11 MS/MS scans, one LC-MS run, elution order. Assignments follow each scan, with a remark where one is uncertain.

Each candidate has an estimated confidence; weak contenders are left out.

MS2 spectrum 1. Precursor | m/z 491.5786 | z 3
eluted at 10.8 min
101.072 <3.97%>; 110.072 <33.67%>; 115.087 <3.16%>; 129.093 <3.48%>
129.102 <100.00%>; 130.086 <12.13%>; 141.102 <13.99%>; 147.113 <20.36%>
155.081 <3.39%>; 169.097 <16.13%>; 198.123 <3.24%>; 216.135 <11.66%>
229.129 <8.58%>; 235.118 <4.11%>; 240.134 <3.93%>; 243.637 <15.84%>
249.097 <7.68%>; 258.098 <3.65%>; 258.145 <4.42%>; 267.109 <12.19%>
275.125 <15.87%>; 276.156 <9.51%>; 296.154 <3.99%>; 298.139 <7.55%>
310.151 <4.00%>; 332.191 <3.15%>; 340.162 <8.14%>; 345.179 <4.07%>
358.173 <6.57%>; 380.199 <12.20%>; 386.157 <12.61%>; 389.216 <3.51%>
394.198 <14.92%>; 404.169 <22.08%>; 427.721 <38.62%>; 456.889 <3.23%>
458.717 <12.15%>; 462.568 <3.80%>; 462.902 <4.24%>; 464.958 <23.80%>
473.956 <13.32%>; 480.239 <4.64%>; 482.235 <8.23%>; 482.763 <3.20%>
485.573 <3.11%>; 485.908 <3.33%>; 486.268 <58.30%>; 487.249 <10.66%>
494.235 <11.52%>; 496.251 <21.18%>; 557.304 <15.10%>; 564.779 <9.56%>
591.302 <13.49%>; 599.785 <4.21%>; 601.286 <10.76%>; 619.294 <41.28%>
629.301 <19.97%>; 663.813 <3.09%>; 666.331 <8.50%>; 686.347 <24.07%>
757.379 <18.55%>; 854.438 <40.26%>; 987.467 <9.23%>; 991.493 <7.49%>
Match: SKEHHPAEAPGGQK
Reliability: firm, 99%
Fragment annotation:
  101.072 Q immonium
  110.072 H immonium
  129.102 y1-H2O
  130.086 y1-NH3
  141.102 internal PA-CO
  147.113 y1
  155.081 internal PG
  169.097 internal PA
  198.123 b2-H2O
  216.135 b2
  235.118 internal HP
  243.637 y5^2
  249.097 internal EH-H2O
  258.145 y2-NH3
  267.109 internal EH
  275.125 internal HH
  298.139 internal PAE
  310.151 b5^2
  332.191 y3
  340.162 internal PGGQ
  345.179 b3
  386.157 internal EHH-H2O
  389.216 y4
  394.198 b7^2
  404.169 internal EHH
  427.721 y9^2
  458.717 b8^2
  462.568 y13^3
  462.902 y13^3 M+1
  482.235 b4
  485.573 parent-H2O^3
  485.908 parent-NH3^3
  486.268 y5
  487.249 y10-H2O^2
  494.235 b9^2
  496.251 y10^2
  557.304 y6
  564.779 y11^2
  591.302 a5
  599.785 b12^2
  601.286 b5-H2O
  619.294 b5
  629.301 y12^2
  663.813 b13^2
  686.347 y7
  757.379 y8
  854.438 y9
  987.467 b9
  991.493 y10

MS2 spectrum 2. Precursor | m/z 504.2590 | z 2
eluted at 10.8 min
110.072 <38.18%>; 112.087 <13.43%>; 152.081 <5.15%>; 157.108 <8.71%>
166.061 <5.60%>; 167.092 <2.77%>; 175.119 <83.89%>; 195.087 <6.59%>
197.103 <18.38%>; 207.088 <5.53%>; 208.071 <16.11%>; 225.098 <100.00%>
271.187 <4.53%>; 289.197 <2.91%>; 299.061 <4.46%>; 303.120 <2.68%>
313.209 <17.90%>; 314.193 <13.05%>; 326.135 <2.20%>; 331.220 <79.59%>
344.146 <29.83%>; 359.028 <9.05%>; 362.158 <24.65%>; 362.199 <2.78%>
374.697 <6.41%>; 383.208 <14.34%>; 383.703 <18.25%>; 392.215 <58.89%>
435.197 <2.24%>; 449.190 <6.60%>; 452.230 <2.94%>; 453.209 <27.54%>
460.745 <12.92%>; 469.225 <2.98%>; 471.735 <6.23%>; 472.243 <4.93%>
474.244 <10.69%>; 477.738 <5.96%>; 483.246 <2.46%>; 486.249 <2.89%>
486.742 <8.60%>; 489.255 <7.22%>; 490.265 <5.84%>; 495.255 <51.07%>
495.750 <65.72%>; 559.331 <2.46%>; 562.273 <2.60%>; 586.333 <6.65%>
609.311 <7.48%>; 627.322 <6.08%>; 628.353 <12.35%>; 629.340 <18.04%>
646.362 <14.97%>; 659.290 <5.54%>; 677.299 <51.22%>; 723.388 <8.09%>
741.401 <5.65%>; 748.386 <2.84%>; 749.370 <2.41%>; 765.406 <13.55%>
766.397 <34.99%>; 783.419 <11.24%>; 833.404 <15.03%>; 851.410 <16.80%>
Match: SHHSLDRR
Reliability: firm, 99%
Fragment annotation:
  110.072 H immonium
  112.087 R-NH3 immonium
  157.108 y1-H2O
  175.119 y1
  197.103 a2
  207.088 b2-H2O
  225.098 b2
  313.209 y2-H2O
  314.193 y2-NH3
  331.220 y2
  344.146 b3-H2O
  362.158 b3
  383.208 y6-H2O^2
  383.703 y6-NH3^2
  392.215 y6^2
  449.190 b4
  452.230 y7-NH3^2
  453.209 internal HSLD
  460.745 y7^2
  495.255 parent-H2O^2
  495.750 parent-NH3^2
  559.331 y4
  562.273 b5
  628.353 y5-H2O
  629.340 y5-NH3
  646.362 y5
  659.290 b6-H2O
  677.299 b6
  765.406 y6-H2O
  766.397 y6-NH3
  783.419 y6
  833.404 b7

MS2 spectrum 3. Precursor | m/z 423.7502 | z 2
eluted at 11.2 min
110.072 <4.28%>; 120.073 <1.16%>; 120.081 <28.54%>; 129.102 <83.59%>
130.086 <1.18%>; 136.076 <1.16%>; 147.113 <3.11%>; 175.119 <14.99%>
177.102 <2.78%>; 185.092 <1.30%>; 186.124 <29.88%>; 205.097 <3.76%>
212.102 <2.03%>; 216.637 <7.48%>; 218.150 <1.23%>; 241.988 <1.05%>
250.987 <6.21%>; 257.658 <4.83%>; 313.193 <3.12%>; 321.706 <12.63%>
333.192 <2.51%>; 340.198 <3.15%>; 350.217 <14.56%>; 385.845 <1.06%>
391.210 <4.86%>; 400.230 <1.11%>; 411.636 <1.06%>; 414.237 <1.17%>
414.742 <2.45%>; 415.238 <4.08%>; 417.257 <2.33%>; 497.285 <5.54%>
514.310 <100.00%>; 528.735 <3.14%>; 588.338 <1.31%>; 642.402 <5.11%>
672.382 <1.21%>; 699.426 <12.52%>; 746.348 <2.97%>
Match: FGKPNKR
Reliability: firm, 99%
Fragment annotation:
  120.081 F immonium
  175.119 y1
  177.102 a2
  186.124 internal GK
  205.097 b2
  212.102 internal PN
  257.658 y4^2
  313.193 y5-NH3^2
  321.706 y5^2
  333.192 b3
  340.198 internal KPN
  350.217 y6^2
  400.230 y3-NH3
  414.742 parent-H2O^2
  415.238 parent-NH3^2
  417.257 y3
  497.285 y4-NH3
  514.310 y4
  642.402 y5
  672.382 b6
  699.426 y6

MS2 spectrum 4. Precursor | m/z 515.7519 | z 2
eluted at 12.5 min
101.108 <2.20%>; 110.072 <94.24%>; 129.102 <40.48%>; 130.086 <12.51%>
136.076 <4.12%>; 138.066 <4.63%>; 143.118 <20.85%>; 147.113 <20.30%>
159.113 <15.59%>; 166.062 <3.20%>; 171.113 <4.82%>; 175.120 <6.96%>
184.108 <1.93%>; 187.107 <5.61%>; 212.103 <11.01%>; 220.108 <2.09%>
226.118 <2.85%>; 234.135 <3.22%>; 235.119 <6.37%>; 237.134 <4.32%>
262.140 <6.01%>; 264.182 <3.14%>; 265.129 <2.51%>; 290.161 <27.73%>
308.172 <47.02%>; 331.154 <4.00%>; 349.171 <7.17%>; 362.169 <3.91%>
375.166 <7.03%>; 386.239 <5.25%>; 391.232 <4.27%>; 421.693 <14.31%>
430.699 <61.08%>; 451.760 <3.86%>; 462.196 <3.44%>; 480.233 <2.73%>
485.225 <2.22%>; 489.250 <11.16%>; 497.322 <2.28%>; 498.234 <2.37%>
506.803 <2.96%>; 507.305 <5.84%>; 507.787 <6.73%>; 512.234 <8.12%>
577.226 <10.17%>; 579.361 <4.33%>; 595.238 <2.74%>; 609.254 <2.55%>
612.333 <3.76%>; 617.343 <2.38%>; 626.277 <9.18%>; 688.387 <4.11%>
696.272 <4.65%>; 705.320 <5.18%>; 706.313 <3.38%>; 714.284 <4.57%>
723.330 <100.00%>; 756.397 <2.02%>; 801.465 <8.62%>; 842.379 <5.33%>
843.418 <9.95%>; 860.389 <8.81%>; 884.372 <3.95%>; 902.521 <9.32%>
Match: LGHC[Carbamidomethyl]VTMGR
Reliability: tentative, 55%
Fragment annotation:
  110.072 H immonium
  143.118 a2
  171.113 b2
  175.120 y1
  290.161 b3-H2O
  308.172 b3
  362.169 y6^2
  421.693 y7-H2O^2
  430.699 y7^2
  705.320 y6-H2O
  723.330 y6
  842.379 y7-H2O
  860.389 y7

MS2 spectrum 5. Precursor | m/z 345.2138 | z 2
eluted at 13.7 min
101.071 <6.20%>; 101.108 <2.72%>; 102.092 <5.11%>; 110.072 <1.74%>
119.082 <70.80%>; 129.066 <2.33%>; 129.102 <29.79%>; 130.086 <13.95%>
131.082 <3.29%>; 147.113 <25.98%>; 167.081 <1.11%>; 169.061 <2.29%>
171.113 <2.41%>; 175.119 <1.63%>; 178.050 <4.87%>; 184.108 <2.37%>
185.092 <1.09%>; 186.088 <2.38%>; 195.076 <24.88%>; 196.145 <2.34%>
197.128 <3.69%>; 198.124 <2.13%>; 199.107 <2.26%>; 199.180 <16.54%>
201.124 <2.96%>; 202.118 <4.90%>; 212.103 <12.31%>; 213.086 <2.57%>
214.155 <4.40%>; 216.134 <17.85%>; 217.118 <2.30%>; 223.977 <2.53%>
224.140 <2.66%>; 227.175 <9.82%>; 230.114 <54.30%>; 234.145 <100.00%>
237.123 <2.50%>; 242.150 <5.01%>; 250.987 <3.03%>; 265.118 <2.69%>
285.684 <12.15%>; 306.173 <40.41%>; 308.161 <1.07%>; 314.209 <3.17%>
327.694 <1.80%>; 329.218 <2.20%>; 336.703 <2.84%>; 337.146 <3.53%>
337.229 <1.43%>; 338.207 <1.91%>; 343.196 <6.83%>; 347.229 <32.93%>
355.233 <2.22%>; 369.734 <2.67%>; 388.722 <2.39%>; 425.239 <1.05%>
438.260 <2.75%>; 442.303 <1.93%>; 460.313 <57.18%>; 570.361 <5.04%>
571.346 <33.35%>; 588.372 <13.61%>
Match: GATLLSK
Reliability: good, 90%
Fragment annotation:
  101.071 a2
  101.108 K immonium
  129.066 b2
  129.102 y1-H2O
  130.086 y1-NH3
  147.113 y1
  199.180 internal LL-CO
  201.124 internal LS
  202.118 a3
  212.103 b3-H2O
  216.134 y2-H2O
  217.118 y2-NH3
  227.175 internal LL
  230.114 b3
  234.145 y2
  314.209 internal LLS
  329.218 y3-H2O
  336.703 parent-NH3^2
  343.196 b4
  347.229 y3
  442.303 y4-H2O
  460.313 y4

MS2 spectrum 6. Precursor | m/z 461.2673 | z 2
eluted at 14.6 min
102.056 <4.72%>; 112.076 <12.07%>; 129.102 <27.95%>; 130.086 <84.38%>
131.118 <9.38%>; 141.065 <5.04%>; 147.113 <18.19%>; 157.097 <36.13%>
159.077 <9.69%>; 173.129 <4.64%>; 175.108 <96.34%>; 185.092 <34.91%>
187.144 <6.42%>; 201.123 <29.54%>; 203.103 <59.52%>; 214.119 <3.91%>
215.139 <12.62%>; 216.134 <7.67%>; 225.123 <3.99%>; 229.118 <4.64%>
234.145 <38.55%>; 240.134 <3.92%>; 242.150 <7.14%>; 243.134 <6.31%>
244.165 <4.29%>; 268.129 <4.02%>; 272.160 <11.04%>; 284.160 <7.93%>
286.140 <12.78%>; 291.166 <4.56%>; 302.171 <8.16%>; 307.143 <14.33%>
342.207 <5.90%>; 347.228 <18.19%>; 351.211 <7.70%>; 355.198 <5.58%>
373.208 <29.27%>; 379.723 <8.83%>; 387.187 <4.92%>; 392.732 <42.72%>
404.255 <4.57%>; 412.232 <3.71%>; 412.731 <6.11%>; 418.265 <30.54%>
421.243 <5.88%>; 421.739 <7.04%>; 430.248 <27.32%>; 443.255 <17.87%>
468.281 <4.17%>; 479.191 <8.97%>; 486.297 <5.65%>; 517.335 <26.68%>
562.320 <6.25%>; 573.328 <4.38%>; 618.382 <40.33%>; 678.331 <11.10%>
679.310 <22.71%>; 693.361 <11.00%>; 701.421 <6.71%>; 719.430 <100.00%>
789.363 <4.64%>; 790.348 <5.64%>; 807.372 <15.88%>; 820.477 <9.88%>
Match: TTTTVAISK
Reliability: firm, 99%
Fragment annotation:
  129.102 y1-H2O
  130.086 y1-NH3
  147.113 y1
  175.108 a2
  185.092 b2-H2O
  201.123 y4-NH3^2
  203.103 b2
  216.134 y2-H2O
  234.145 y2
  272.160 internal TVA
  284.160 internal TTV-H2O
  286.140 b3-H2O
  302.171 internal TTV
  347.228 y3
  351.211 y7-H2O^2
  373.208 internal TTVA
  387.187 b4-H2O
  418.265 y4
  517.335 y5
  618.382 y6
  701.421 y7-H2O
  719.430 y7
  820.477 y8

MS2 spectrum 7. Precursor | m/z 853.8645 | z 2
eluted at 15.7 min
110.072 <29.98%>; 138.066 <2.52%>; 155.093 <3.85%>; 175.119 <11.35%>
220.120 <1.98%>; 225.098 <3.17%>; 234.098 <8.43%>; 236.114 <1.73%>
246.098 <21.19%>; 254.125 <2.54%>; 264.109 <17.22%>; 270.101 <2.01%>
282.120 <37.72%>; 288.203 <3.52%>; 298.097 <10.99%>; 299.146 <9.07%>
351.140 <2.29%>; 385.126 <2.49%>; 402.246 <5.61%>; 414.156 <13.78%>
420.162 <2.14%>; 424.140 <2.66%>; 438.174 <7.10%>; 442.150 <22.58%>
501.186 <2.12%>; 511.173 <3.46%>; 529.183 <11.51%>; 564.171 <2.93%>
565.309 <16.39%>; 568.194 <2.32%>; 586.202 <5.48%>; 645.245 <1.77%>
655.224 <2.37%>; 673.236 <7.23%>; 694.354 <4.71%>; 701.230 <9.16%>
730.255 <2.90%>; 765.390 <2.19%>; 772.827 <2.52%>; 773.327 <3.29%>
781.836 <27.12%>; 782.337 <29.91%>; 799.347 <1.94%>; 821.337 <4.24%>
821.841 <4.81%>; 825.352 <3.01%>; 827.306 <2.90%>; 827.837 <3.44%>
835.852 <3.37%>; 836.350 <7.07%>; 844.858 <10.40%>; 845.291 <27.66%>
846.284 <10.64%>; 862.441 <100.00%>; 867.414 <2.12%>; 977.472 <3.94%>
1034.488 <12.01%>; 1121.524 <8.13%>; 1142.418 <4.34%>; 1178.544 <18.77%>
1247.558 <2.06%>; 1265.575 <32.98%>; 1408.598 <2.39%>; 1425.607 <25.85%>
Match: GSHC[Carbamidomethyl]SGSGDPAEYNLR
Reliability: firm, 99%
Fragment annotation:
  110.072 H immonium
  175.119 y1
  225.098 internal SH
  254.125 a3
  264.109 b3-H2O
  270.101 internal HC[Carbamidomethyl]-CO
  282.120 b3
  288.203 y2
  298.097 internal HC[Carbamidomethyl]
  385.126 internal SHC[Carbamidomethyl]
  402.246 y3
  414.156 a4
  424.140 b4-H2O
  442.150 b4
  501.186 a5
  511.173 b5-H2O
  529.183 b5
  565.309 y4
  568.194 b6-H2O
  586.202 b6
  645.245 a7
  655.224 b7-H2O
  673.236 b7
  694.354 y5
  730.255 b8
  765.390 y6
  772.827 y14-H2O^2
  773.327 y14-NH3^2
  781.836 y14^2
  782.337 y14^2 M+1
  825.352 y15^2
  844.858 parent-H2O^2
  845.291 b9
  862.441 y7
  977.472 y8
  1034.488 y9
  1121.524 y10
  1142.418 b12
  1178.544 y11
  1247.558 y12-H2O
  1265.575 y12
  1425.607 y13

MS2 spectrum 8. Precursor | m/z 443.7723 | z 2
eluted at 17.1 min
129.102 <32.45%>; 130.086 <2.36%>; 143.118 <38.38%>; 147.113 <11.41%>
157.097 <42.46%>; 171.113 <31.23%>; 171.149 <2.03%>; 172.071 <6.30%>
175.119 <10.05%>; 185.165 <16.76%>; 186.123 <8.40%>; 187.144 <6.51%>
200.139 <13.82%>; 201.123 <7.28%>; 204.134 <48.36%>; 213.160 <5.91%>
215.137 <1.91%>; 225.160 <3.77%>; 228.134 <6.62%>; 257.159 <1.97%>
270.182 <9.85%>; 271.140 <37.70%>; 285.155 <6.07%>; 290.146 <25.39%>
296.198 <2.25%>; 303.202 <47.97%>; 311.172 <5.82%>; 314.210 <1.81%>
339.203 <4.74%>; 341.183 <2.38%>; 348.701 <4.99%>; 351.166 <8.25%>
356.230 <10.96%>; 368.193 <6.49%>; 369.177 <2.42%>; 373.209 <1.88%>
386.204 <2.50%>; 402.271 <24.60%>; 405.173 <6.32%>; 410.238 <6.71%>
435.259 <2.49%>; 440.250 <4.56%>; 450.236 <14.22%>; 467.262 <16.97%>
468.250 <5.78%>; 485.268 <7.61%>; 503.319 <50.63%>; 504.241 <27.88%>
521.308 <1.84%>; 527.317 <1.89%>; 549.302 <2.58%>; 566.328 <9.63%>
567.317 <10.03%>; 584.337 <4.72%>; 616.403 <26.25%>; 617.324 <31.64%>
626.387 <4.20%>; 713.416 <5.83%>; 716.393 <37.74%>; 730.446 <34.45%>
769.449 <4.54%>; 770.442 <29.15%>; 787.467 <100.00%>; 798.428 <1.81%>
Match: VGNLTVVGK
Reliability: firm, 99%
Fragment annotation:
  129.102 a2
  130.086 y1-NH3
  147.113 y1
  157.097 b2
  172.071 internal GN
  186.123 y2-H2O
  187.144 internal LT-CO
  200.139 internal NL-CO
  201.123 internal TV
  204.134 y2
  215.137 internal LT
  228.134 internal NL
  271.140 b3
  285.155 internal GNL
  296.198 internal LTV-H2O
  303.202 y3
  314.210 internal LTV
  386.204 internal GNLT
  402.271 y4
  435.259 parent-NH3^2
  467.262 b5-H2O
  468.250 b5-NH3
  485.268 b5
  503.319 y5
  566.328 b6-H2O
  567.317 b6-NH3
  584.337 b6
  616.403 y6
  713.416 y7-NH3
  730.446 y7
  769.449 y8-H2O
  770.442 y8-NH3
  787.467 y8

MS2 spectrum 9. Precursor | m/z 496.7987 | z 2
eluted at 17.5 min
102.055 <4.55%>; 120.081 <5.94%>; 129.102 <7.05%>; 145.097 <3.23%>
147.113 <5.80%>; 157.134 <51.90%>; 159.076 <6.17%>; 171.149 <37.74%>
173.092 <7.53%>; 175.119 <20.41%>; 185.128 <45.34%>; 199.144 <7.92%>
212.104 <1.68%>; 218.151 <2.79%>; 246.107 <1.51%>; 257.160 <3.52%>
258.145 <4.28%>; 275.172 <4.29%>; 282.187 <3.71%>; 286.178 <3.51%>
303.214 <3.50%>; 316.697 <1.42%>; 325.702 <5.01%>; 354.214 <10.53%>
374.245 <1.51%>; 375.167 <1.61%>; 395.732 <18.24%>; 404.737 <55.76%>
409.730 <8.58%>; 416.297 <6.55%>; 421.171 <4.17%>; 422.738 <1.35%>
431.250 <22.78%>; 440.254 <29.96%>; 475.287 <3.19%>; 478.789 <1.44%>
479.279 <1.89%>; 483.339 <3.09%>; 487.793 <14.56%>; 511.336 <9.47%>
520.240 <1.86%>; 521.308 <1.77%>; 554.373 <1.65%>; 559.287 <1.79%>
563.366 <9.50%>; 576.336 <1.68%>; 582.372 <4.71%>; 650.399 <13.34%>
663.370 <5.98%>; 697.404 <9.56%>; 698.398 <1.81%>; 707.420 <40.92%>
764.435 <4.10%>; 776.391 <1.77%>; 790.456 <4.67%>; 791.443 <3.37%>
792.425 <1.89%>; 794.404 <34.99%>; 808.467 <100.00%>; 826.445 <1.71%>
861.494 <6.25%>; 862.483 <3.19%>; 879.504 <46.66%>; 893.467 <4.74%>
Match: IATGSFLKR
Reliability: firm, 99%
Fragment annotation:
  120.081 F immonium
  145.097 internal AT-CO
  157.134 a2
  159.076 internal TG
  173.092 internal AT
  175.119 y1
  185.128 b2
  246.107 internal TGS
  282.187 y4^2
  286.178 b3
  303.214 y2
  316.697 y5-H2O^2
  325.702 y5^2
  354.214 y6^2
  395.732 y7-H2O^2
  404.737 y7^2
  416.297 y3
  431.250 y8-H2O^2
  440.254 y8^2
  487.793 parent-H2O^2
  559.287 b6-H2O
  563.366 y4
  650.399 y5
  707.420 y6
  790.456 y7-H2O
  791.443 y7-NH3
  808.467 y7
  861.494 y8-H2O
  862.483 y8-NH3
  879.504 y8

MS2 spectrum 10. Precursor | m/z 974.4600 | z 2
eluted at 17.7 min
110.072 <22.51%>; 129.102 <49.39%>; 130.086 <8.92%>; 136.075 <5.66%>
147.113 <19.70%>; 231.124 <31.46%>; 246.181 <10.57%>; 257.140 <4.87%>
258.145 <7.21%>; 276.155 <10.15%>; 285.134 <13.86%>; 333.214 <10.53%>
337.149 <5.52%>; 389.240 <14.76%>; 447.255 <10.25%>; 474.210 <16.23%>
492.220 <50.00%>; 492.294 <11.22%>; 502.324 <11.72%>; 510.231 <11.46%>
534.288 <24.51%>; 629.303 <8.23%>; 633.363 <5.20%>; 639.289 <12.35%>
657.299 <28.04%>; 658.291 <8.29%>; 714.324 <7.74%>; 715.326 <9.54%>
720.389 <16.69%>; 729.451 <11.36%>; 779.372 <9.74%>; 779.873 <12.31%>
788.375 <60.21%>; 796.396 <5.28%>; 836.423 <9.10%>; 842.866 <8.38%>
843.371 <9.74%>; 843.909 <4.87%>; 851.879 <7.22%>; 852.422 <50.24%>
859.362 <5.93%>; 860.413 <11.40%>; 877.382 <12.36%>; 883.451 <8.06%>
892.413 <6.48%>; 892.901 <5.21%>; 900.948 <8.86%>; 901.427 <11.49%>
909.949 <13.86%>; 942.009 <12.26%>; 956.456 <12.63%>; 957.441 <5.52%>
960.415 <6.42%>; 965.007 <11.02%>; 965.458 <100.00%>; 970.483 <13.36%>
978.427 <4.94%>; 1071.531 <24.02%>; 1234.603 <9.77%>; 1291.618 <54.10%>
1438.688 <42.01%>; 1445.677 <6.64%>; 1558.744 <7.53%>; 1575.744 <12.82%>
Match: EDKHFGYTSYSVSNSVK
Reliability: firm, 99%
Fragment annotation:
  110.072 H immonium
  129.102 y1-H2O
  130.086 y1-NH3
  136.075 Y immonium
  147.113 y1
  246.181 y2
  257.140 internal HF-CO
  285.134 internal HF
  333.214 y3
  447.255 y4
  492.220 b4-H2O
  510.231 b4
  534.288 y5
  629.303 a5
  633.363 y6
  639.289 b5-H2O
  657.299 b5
  714.324 b6
  720.389 y7
  779.372 y14-H2O^2
  779.873 y14-H2O^2 M+1
  788.375 y14^2
  842.866 b15-H2O^2
  843.371 b15-H2O^2 M+1
  843.909 y15-NH3^2
  852.422 y15^2
  877.382 b7
  883.451 y8
  901.427 y16-NH3^2
  960.415 b8-H2O
  965.458 parent-H2O^2
  970.483 y9
  978.427 b8
  1071.531 y10
  1234.603 y11
  1291.618 y12
  1438.688 y13
  1575.744 y14

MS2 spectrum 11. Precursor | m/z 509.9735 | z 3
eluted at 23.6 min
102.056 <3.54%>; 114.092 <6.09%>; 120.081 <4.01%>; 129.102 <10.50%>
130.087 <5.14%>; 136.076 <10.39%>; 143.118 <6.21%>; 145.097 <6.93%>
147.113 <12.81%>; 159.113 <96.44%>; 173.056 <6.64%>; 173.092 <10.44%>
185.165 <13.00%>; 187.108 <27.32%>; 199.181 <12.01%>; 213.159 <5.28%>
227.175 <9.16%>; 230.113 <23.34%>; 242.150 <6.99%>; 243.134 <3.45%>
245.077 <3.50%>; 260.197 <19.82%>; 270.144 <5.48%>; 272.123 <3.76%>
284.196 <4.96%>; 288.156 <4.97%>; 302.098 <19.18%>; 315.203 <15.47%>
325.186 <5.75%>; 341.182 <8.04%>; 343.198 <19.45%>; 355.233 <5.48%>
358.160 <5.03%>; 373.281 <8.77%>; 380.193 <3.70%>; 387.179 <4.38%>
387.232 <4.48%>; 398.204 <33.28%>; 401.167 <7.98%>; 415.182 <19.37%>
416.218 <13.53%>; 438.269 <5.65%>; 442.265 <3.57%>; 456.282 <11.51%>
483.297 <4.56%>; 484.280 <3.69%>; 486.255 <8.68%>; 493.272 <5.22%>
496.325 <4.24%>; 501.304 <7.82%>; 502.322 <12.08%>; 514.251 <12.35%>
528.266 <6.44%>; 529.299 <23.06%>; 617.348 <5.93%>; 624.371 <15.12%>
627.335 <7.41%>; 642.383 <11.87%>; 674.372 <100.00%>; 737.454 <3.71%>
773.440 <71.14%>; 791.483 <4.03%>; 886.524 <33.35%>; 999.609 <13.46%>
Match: SVTAGIIIVGDEILK
Reliability: firm, 99%
Fragment annotation:
  102.056 E immonium
  129.102 y1-H2O
  130.087 y1-NH3
  145.097 internal TA-CO
  147.113 y1
  159.113 a2
  173.056 internal GD
  173.092 internal TA
  185.165 internal IV-CO
  187.108 b2
  199.181 internal II-CO
  213.159 internal IV
  227.175 internal II
  230.113 internal TAG
  242.150 internal AGI
  243.134 internal EI
  245.077 internal DE
  260.197 y2
  270.144 b3-H2O
  272.123 internal VGD
  284.196 internal GII
  288.156 b3
  302.098 internal GDE
  341.182 b4-H2O
  343.198 internal TAGI
  355.233 internal AGII
  358.160 internal DEI
  373.281 y3
  398.204 b5-H2O
  401.167 internal VGDE
  415.182 internal GDEI
  416.218 b5
  501.304 a6
  502.322 y4
  529.299 b6
  617.348 y5
  624.371 b7-H2O
  642.383 b7
  674.372 y6
  737.454 b8-H2O
  773.440 y7
  886.524 y8
  999.609 y9

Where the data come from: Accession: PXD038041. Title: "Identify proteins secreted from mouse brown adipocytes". The sample derives from Mus musculus. The study looked for proteins secreted by brown adipocytes that could drive browning of white fat. Serum-free conditioned medium from differentiated immortalized mouse brown adipocytes was concentrated and profiled by gel-based LC-MS/MS proteomics to catalogue secreted proteins. Experimental condition: strain: immortalized brown preadipocytes; material: conditioned medium of differentiated brown adipocytes; medium: serum-free medium, 24 h; extract: 3-kDa concentrated secreted proteins, in-gel tryptic digest. The digest was prepared with trypsin. For these measurements the instrument was Q Exactive.